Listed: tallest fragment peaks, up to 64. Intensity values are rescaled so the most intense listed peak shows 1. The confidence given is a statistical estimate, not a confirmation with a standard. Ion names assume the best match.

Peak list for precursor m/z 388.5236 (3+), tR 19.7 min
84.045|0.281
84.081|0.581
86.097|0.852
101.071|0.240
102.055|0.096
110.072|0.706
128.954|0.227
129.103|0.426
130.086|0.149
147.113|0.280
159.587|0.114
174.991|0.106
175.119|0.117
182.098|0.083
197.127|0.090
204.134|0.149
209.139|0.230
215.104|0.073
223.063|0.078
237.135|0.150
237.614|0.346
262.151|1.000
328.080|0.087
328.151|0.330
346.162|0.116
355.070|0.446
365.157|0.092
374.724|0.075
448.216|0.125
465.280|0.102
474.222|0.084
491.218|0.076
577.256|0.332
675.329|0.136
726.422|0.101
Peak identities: imm E-H2O at 84.045 | imm L/I at 86.097 | imm Q at 101.071 | imm E at 102.055 | imm H at 110.072 | y1+ at 175.119 | b4++ at 237.614 | y2+ at 262.151 | b3-H2O+ at 328.151 | b3+ at 346.162 | y4+ at 448.216 | b4+ at 474.222 | y5+ at 577.256
Peptide matches:
1. HAHQLEADSR [very high]
Mods: none; Calculated mass: 1162.5479 Da; Matched intensity: 55%; Cleavages seen: 6 of 9; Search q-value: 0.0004; From protein: RNA-binding protein SGN1 (SGN1, P40561); Protein positions: 55-64; Protein's organism: Saccharomyces cerevisiae; Precursor neutral mass: 1162.549 Da

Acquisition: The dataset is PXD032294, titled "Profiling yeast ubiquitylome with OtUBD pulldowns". The analysed material came from Saccharomyces cerevisiae. Digestion enzyme: trypsin. Source instrument: Q Exactive.